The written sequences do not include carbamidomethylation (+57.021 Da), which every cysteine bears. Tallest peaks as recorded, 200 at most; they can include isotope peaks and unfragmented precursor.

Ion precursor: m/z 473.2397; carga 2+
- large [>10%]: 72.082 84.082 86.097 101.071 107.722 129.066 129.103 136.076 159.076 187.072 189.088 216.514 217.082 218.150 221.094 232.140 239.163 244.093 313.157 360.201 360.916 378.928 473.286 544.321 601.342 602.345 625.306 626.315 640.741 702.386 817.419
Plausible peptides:
#1 GADTGAIQGR [99%]
Mods: none; Precursor mass error: -2.9 ppm; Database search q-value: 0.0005; Neutral mass: 944.465 Da; Order not fixed by the main ion series: G1-A2, A6-I7, G9-R10
Annotated peaks: y(6) = 601.34 | b(2) = 129.07 | a(2) = 101.07 | y(3) = 360.20 | internal DT-CO = 189.09 | internal TG = 159.08 | y(5) = 544.32 | internal DT = 217.08 | immonium L/I = 86.10 | y(6) iso1 = 602.35 | y(2) = 232.14 | y(7) = 702.39 | b(3) = 244.09 | y(8) = 817.42 | internal AD = 187.07

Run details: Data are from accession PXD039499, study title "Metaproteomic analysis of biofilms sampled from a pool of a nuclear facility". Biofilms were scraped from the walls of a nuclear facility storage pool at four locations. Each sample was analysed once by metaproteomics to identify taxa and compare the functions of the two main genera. Proteins were proteolysed with trypsin. The mass spectrometer was Q Exactive HF.